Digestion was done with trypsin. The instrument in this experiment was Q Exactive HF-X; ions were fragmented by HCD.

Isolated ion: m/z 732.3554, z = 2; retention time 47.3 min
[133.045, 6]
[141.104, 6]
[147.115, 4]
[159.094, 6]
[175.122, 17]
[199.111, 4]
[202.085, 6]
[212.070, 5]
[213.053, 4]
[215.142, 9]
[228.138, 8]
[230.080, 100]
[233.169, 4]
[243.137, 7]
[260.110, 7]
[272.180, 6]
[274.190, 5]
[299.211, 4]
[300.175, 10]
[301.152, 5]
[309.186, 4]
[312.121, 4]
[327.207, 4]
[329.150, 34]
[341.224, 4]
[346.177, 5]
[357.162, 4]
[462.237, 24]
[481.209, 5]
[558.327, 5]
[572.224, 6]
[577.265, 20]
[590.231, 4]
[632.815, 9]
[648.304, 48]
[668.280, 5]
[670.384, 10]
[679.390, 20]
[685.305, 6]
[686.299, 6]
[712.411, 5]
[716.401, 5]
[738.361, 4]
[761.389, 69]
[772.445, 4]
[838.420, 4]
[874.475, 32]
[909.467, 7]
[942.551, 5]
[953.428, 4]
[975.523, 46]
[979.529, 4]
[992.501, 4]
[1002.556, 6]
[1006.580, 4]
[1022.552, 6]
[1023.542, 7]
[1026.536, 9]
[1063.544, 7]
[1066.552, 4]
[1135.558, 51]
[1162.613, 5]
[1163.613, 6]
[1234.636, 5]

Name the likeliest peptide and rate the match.
#1 DNVC[+57.0215]TIIADSAER, probability 99%

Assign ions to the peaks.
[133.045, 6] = Imm-C(cam)
[141.104, 6] = ?
[147.115, 4] = ?
[159.094, 6] = ?
[175.122, 17] = y1
[199.111, 4] = ?
[202.085, 6] = a2
[212.070, 5] = b2-18
[213.053, 4] = b2-17
[215.142, 9] = TI internal
[228.138, 8] = ?
[230.080, 100] = b2
[233.169, 4] = ?
[243.137, 7] = ?
[260.110, 7] = VC[+57.0215] internal
[272.180, 6] = ?
[274.190, 5] = ?
[299.211, 4] = ?
[300.175, 10] = ?
[301.152, 5] = a3
[309.186, 4] = ?
[312.121, 4] = b3-17
[327.207, 4] = ?
[329.150, 34] = b3
[341.224, 4] = ?
[346.177, 5] = ?
[357.162, 4] = ?
[462.237, 24] = y4
[481.209, 5] = ?
[558.327, 5] = ?
[572.224, 6] = b5-18
[577.265, 20] = y5
[590.231, 4] = b5
[632.815, 9] = ?
[648.304, 48] = y6
[668.280, 5] = ?
[670.384, 10] = ?
[679.390, 20] = ?
[685.305, 6] = b6-18
[686.299, 6] = ?
[712.411, 5] = ?
[716.401, 5] = ?
[738.361, 4] = ?
[761.389, 69] = y7
[772.445, 4] = ?
[838.420, 4] = ?
[874.475, 32] = y8
[909.467, 7] = ?
[942.551, 5] = ?
[953.428, 4] = ?
[975.523, 46] = y9
[979.529, 4] = ?
[992.501, 4] = ?
[1002.556, 6] = ?
[1006.580, 4] = ?
[1022.552, 6] = ?
[1023.542, 7] = ?
[1026.536, 9] = ?
[1063.544, 7] = ?
[1066.552, 4] = ?
[1135.558, 51] = y10
[1162.613, 5] = ?
[1163.613, 6] = ?
[1234.636, 5] = y11